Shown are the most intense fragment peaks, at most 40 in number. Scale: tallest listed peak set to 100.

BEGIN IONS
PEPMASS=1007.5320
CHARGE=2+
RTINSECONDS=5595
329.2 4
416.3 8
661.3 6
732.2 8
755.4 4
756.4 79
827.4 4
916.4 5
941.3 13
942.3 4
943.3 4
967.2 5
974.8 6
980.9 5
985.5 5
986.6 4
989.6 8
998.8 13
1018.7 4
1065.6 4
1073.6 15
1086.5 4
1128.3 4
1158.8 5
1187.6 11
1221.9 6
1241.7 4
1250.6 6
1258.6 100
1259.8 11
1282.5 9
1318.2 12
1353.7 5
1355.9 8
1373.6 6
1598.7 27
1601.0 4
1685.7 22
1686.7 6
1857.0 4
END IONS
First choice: (+229.16)-VSPQDANPLMANGTLTR
Match confidence: 99%
Modifications: a TMT 6/10/11-plex tag on the N-terminus | Explained intensity: 74% | Backbone bonds with an ion: 8 of 16 | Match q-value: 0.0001 | From protein: Catenin delta-1 (CTNND1, O60716) | Residues: 46-62 | Precursor neutral mass: 2013.049 Da | Stretches of unproven order: P3-Q4, P8-M10, N12-R17
Ion assignments: 329.2 is b1, 416.3 is b2, 661.3 is y6, 732.2 is y7, 756.4 is b5, 827.4 is b6, 941.3 is b7, 942.3 is b7 isotope, 1073.6 is y10, 1187.6 is y11, 1241.7 is y12-17, 1258.6 is y12, 1259.8 is y12 isotope, 1282.5 is b10, 1353.7 is b11, 1373.6 is y13, 1598.7 is y15, 1685.7 is y16, 1686.7 is y16 isotope

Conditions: The analysed material came from Homo sapiens. Cleavage enzyme: trypsin. Note that the data were acquired on Orbitrap Fusion with CID fragmentation. The fragment scans are low resolution (about ±0.5 m/z).